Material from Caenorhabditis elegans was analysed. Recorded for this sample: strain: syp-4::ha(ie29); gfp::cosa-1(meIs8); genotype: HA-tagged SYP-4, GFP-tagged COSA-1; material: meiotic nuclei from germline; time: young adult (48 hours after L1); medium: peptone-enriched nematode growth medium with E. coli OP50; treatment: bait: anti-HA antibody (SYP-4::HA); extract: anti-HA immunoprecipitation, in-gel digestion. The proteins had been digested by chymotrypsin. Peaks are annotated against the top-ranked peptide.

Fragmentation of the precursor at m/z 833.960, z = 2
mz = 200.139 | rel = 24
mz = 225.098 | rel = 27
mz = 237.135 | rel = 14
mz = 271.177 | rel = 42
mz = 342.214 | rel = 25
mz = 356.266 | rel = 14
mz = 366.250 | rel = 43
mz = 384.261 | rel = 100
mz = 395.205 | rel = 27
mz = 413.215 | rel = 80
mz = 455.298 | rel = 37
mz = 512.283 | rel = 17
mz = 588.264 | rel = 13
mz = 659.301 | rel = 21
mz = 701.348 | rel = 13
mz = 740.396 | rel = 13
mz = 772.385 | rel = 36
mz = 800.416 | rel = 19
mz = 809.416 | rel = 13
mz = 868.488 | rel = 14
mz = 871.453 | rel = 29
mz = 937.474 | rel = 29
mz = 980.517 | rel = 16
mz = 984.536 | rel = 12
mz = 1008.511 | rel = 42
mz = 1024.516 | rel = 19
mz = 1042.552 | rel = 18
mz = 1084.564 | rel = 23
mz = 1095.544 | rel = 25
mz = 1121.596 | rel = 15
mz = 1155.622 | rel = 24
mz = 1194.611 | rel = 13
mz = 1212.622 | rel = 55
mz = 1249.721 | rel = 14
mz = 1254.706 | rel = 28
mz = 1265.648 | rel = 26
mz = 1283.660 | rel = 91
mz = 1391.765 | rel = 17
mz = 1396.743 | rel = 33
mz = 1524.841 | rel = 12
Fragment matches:
* 413.215 = y4
* 512.283 = y5 +V
* 740.396 = y7 +DI
* 868.488 = y8 +K
* 1084.564 = y10 +SE
* 1212.622 = y12 +GA
* 1283.660 = y13 +A
* 1396.743 = y14 +I
* 1524.841 = y15 +K
* 271.177 = b3 +AAK
* 384.261 = b4 +I
* 455.298 = b5 +A
* 1042.552 = b11
* 1254.706 = b13 +IV
* 1391.765 = b14 +H
* 395.205 = y4-H2O
* 1194.611 = y12-H2O
* 1265.648 = y13-H2O
* 366.250 = b4-H2O
* 356.266 = a4
* 200.139 = int. AK
* 225.098 = int. HS
* 237.135 = int. VH
Rank 1: AAKIAGASEKDIVHSGL
Reliability: very strong
Elemental formula: C72H123N21O24; Calculated monoisotopic mass: 1665.9050 Da; Bond coverage: 11 of 16; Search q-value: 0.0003; Order not shown by the fragments: G6-A7, S8-E9, S15-L17